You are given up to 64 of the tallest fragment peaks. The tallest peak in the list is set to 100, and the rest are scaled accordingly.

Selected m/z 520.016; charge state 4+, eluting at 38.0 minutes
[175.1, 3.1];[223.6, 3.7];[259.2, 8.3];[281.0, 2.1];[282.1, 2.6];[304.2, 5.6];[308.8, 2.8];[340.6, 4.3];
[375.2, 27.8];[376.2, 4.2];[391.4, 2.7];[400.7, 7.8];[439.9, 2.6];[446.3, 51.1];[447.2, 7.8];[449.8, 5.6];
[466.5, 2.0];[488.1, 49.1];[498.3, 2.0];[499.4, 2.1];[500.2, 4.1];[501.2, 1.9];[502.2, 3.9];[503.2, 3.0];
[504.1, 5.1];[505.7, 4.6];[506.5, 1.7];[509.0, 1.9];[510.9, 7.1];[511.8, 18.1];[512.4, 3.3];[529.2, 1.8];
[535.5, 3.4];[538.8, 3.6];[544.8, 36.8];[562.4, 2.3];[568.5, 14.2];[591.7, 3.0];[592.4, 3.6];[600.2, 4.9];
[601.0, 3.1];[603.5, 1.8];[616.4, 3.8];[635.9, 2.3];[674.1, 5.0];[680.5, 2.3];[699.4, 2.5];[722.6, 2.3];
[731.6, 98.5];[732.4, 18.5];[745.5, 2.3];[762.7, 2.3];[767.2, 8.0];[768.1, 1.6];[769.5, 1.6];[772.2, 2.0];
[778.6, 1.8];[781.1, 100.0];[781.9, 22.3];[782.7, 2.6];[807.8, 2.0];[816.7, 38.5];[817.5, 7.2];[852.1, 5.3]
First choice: HKIVSDPEHGVFDVAAAER (prob. 99%)
Mods: none
Monoisotopic mass: 2076.0389 Da
Bond coverage: 7 of 18
Order not fixed by the main ion series: H1-D6, P7-D13
Matched peaks: [(781.1, "b14(2+)"), (731.6, "b13(2+) or y7"), (446.3, "y4"), (488.1, "b13(3+)"), (816.7, "b15(2+)"), (544.8, "b15(3+)"), (375.2, "y3"), (568.5, "b16(3+)"), (259.2, "y5(2+)"), (447.2, "y4+i"), (304.2, "y2"), (852.1, "b16(2+)"), (376.2, "y3+i"), (616.4, "y6"), (175.1, "y1"), (699.4, "y13(2+)"), (680.5, "b6")]

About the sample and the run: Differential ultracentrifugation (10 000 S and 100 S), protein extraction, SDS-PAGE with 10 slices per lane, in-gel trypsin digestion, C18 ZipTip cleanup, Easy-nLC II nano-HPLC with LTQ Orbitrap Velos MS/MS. Recorded for this sample: run type: fraction series; organism: Methanosaeta and Candidatus Velamenicoccus archaeovorus (enrichment culture); material: cells; medium: methanogenic medium with limonene as carbon source; fraction: gel slice 10. Peptides were produced with trypsin as the protease. Fragment spectra were generated by CID and measured on LTQ Orbitrap Velos. Fragment tolerance: 0.5 m/z.